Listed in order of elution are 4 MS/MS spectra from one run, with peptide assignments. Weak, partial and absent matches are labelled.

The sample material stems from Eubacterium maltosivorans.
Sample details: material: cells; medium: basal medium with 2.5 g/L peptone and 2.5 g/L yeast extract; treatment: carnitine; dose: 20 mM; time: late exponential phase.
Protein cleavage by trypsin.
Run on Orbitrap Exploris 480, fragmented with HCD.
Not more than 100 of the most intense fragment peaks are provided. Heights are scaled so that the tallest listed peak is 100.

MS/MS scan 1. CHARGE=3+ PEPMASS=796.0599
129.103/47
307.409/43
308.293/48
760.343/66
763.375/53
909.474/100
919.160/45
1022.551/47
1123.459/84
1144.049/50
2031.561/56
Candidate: KNMDVDGYEAIQLAYGDVKEK
Probability: 60%
Next best: another sequence or form, probability 40%
Peak assignments: y1-H2O+ at 129.10, b7+ at 760.34, y8+ at 909.47, y9+ at 1022.55, b10+ at 1123.46

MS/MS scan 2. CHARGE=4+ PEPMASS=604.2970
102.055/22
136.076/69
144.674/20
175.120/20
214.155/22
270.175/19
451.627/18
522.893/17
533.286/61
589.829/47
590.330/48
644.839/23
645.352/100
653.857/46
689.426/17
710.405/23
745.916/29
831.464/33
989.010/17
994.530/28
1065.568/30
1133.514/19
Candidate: NMDVDGYEAIQLAYGDVKEKR
Probability: 90%
Mass error: +0.2 ppm | Source protein: Large ribosomal subunit protein uL3 (rplC, A0A4P9C888)
Peak assignments: E immonium at 102.06, Y immonium at 136.08, y1+ at 175.12, y9++ at 533.29, y10++ at 589.83, y10++ isotope at 590.33, y11-NH3++ at 645.35, y11++ at 653.86, y12++ at 710.41, y13++ at 745.92, y7+ at 831.46, y8+ at 994.53, y9+ at 1065.57

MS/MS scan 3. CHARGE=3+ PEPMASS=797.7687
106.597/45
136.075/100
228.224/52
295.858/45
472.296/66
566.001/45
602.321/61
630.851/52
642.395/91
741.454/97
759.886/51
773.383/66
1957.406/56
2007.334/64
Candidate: GALLVEKIDGDYYNVVGLPISR
Probability: 60%
Next best: another sequence or form, probability 40%
Peak assignments: Y immonium at 136.08, y4+ at 472.30, y6+ at 642.40, y7+ at 741.45

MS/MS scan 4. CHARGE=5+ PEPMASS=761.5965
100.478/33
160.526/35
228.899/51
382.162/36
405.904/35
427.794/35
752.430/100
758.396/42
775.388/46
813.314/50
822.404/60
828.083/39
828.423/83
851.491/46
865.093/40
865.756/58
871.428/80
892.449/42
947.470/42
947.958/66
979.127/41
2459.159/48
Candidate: DALKPNLVQTLEGTPSFVHGGPFANIAHGCNSVIATK
Probability: 60%
Next best: another sequence or form, probability 40%
Peak assignments: b7+ at 752.43, y23+++ at 775.39, y25+++ at 828.08, y25+++ isotope at 828.42, b8+ at 851.49, y9+ at 892.45, y19++ at 947.47